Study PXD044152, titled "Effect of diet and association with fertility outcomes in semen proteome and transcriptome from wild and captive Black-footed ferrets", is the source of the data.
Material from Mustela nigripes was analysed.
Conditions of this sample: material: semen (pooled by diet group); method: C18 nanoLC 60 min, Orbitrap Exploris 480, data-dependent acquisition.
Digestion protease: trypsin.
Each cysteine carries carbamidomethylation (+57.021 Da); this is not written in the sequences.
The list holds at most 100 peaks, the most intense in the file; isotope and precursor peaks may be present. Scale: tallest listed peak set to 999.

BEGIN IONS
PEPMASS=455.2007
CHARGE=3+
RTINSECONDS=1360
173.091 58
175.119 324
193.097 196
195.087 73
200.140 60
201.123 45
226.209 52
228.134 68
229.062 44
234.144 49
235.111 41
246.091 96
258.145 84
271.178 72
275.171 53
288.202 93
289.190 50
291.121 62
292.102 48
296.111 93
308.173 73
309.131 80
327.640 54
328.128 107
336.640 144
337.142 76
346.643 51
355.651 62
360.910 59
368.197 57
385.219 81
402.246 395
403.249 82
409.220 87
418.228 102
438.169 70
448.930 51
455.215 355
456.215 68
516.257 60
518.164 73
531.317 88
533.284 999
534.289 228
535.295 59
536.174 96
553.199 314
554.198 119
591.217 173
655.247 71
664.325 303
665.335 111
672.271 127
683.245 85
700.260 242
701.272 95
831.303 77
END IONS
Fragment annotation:
175.119  y1 +R
288.202  y2 +L
402.246  y3 +N
533.284  y4 +M
664.325  y5 +M
309.131  b3 +GNH
438.169  b4 +E
553.199  b5 +D
700.260  b6 +F
831.303  b7 +M
271.178  y2-NH3
385.219  y3-NH3
516.257  y4-NH3
291.121  b3-H2O
292.102  b3-NH3
536.174  b5-NH3
683.245  b6-NH3
672.271  a6
200.140  int NL-CO
228.134  int NL
246.091  int MN
403.249  y3 isotope
534.289  y4 isotope
535.295  y4 2nd isotope
554.198  b5 isotope
Rank 1: GNHEDFMMNLR
Confidence in the match: very strong, 99%
Mods: none
Molecular formula: C56H86N18O18S2
Error: -0.5 ppm
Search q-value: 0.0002
Protein: Serine/threonine-protein phosphatase with EF-hands (PPEF1, M3XV16)
Location: 242-252
Measured neutral mass: 1362.580 Da